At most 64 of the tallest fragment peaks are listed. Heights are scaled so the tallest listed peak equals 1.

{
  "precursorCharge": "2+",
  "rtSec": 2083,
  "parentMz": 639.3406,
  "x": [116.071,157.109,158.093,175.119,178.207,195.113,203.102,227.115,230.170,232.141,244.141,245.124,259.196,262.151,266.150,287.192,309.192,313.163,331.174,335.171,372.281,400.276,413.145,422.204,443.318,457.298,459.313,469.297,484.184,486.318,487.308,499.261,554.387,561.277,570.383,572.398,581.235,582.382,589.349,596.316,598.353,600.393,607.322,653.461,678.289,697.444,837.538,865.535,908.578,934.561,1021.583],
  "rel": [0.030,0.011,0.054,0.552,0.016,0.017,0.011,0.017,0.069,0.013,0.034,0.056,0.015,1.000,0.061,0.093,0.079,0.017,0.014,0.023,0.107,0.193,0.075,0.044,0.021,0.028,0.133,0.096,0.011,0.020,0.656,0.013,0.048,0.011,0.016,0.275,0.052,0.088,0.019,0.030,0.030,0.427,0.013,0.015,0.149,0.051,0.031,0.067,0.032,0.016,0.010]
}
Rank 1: [TMT6plex]-GLSLPPAC[Trioxidation]SR
Match probability: 0.90
PTMs: a TMT 6/10/11-plex tag on the N-terminus and trioxidation on C8 | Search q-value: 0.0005 | From protein: Creatine kinase S-type, mitochondrial (Ckmt2, Q6P8J7) | Precursor neutral mass: 1276.667 Da | Order not shown by the fragments: none
Marked peaks:
y_2 262.15
b_3 487.31
y_1 175.12
b_4 600.39
a_4 572.40
b_2 400.28
y_6 678.29
a_3 459.31
a_2 372.28
b_3-H2O 469.30
b_1 287.19
b_4-H2O 582.38
y_3 413.15
whole tag 230.17
b_7 865.54
int. PPA 266.15
y_2-NH3 245.12
y_1-NH3 158.09
y_5 581.24
b_5 697.44
y_2-H2O 244.14
a_7 837.54
int. PP 195.11
a_1 259.20
y_1-H2O 157.11
y_4 484.18

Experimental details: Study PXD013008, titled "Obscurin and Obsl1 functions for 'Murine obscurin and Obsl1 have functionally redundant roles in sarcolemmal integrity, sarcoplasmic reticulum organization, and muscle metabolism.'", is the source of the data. The sample was prepared from Mus musculus. Experimental condition: run type: fraction series; material: soleus muscle. The proteins were cleaved with trypsin. Instrument: LTQ Orbitrap Elite, HCD.